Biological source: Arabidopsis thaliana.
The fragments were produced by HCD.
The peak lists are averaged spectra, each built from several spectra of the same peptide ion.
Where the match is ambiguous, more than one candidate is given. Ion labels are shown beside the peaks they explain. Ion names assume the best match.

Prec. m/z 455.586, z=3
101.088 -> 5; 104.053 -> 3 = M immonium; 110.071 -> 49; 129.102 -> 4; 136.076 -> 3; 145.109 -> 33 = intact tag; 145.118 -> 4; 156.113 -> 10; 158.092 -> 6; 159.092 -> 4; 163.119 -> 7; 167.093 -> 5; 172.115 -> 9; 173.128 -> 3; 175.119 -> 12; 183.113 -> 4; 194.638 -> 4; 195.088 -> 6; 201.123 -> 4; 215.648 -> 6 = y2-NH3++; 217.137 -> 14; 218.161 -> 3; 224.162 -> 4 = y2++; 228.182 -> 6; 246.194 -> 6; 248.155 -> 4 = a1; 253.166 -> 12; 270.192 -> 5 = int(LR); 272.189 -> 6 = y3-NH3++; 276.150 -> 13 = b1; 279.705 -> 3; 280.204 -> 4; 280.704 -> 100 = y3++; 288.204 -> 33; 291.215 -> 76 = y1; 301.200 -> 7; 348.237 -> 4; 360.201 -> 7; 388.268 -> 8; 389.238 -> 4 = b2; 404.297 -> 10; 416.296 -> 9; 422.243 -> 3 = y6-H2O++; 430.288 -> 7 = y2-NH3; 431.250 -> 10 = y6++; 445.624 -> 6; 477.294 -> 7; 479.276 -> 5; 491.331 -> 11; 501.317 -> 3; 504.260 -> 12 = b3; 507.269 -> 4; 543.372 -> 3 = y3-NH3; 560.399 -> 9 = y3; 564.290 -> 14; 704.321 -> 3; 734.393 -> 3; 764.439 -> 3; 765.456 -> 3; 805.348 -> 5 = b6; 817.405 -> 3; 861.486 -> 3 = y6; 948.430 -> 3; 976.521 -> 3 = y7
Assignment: [iTRAQ4plex]-MIDEGDLRK[iTRAQ4plex]
Confidence: 99%
Mods: an iTRAQ 4-plex tag on the N-terminus and an iTRAQ 4-plex tag on K9
Elemental formula: C52[13C]6H101N15[15N]2O18S
Calculated mass: 1363.7373 Da
Intensity explained: 48%
Cleavages seen: 6 of 8
Protein match: Geranylgeranyl diphosphate reductase, chloroplastic (CHLP, Q9CA67)
Organism: Arabidopsis thaliana
Order not shown by the fragments: E4-D6